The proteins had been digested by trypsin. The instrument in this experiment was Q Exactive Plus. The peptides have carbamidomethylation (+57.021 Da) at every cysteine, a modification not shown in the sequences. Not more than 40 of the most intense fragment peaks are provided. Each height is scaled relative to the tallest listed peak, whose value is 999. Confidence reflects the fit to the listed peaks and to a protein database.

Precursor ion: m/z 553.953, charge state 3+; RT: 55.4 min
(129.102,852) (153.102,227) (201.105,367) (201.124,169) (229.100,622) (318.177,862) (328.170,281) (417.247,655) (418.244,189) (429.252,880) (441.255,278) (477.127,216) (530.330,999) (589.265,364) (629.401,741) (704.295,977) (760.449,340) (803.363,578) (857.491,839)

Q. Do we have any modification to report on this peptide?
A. Negative.

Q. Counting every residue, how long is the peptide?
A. Length: 15 residues.

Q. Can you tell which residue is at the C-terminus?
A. Lysine [K].

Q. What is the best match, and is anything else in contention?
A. VKDMDDVPMVLVGNK
Chance of being right: 99%

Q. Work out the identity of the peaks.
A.
318.18: y3
417.25: y4
530.33: y5
629.40: y6
760.45: y7
857.49: y8
429.25: y8^2+
589.27: b5
704.30: b6
803.36: b7
129.10: y1-H2O
201.11: int(PM-CO)
229.10: int(PM)
328.17: int(VPM)
441.26: int(PMVL)
477.13: int(DMDD)

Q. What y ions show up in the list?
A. y3, y4, y5, y6, y7 and y8.

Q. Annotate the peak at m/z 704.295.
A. The peak at m/z 704.295 is assigned to b6, which represents the first 6 residues (VKDMDD), charge 1+.

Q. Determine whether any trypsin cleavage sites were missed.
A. Yes: after K2 (1 in all).

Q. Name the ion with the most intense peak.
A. At m/z 530.330 the ion is y5, which denotes the last 5 residues (LVGNK), charge 1+.